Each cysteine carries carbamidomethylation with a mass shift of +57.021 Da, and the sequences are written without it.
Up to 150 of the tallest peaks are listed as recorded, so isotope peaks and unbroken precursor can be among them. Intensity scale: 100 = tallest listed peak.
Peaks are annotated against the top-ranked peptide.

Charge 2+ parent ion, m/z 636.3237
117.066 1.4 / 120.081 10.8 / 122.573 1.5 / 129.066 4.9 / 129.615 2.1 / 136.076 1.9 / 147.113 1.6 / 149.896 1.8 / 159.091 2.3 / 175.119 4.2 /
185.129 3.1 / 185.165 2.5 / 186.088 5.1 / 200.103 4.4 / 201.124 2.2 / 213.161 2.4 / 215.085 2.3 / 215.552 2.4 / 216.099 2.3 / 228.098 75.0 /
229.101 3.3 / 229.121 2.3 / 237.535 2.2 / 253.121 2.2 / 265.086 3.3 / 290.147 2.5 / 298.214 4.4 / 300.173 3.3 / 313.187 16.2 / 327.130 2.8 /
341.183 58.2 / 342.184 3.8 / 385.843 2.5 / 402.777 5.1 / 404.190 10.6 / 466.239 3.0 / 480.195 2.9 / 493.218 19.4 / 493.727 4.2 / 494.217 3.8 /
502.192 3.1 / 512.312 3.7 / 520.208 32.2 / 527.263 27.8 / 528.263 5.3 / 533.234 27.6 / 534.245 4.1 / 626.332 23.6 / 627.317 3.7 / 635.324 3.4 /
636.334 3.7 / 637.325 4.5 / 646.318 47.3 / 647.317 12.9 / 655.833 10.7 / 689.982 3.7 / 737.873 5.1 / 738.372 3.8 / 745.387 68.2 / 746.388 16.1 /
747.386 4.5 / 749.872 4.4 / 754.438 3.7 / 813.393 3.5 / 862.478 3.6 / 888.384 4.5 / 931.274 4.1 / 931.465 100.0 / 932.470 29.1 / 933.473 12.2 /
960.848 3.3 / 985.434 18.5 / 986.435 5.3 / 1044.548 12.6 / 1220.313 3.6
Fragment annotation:
y1	175.119
y2	290.147
y3	404.190
y4	533.234
y5	646.318
y6	745.387
y7	931.465
y7 2+	466.239
y8	1044.548
b2	228.098
b3	341.183
b4	527.263
b5	626.332
a2	200.103
a3	313.187
precursor-H2O 2+	627.317
int VL-CO	185.165
int VL	213.161
int IW	300.173
Imm-W	159.091
b2 iso1	229.101
b3 iso1	342.184
b4 iso1	528.263
y5 iso1	647.317
y6 iso1	746.388
y6 iso2	747.386
y7 iso1	932.470
y7 iso2	933.473
Matches:
1. [+42.0106]-GQIWVLENDR [99%]
Modified residues: acetylation on the N-terminus
Mass error: +1.8 ppm
Intensity explained: 72%
Bond coverage: 8 of 9
Protein's organism: Homo sapiens

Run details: The biological source of the sample is Homo sapiens. Peptide fragmentation: HCD.